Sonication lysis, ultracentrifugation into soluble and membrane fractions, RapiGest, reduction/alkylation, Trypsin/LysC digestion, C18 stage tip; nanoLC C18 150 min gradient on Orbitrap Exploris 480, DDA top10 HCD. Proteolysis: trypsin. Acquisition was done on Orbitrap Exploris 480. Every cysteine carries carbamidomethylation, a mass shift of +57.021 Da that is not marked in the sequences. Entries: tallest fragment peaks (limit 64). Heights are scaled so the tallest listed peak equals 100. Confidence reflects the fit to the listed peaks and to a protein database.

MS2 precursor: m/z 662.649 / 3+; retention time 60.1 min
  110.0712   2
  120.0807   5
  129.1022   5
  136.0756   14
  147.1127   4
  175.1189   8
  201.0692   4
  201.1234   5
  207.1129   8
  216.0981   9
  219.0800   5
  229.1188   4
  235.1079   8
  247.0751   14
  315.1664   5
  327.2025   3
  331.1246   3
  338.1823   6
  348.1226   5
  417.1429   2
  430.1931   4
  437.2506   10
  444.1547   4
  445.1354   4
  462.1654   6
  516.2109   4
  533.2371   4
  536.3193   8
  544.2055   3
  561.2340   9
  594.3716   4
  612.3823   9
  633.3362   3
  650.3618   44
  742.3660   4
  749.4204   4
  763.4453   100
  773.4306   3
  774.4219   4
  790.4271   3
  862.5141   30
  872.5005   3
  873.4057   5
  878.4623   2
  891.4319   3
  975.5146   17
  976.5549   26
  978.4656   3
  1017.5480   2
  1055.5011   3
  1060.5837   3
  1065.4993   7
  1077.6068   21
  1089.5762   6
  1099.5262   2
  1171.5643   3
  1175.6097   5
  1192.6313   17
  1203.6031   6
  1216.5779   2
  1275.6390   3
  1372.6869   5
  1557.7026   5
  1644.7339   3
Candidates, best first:
  LDISPDEETLMAQMHQK | 0.90
PTMs: none
Formula: C83H136N22O30S2
Matched intensity: 7%
Backbone bonds with an ion: 7 of 16
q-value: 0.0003
Stretches of unproven order: L1-D2, P5-E7, E8-L10, A12-Q16
Labelled peaks: 1557.7026: y13, 201.1234: a2, 129.1022: y1-H2O, 873.4057: y7, 742.3660: y6, 147.1127: y1, 229.1188: b2, 1644.7339: y14, 1216.5779: y10, 110.0712: immonium H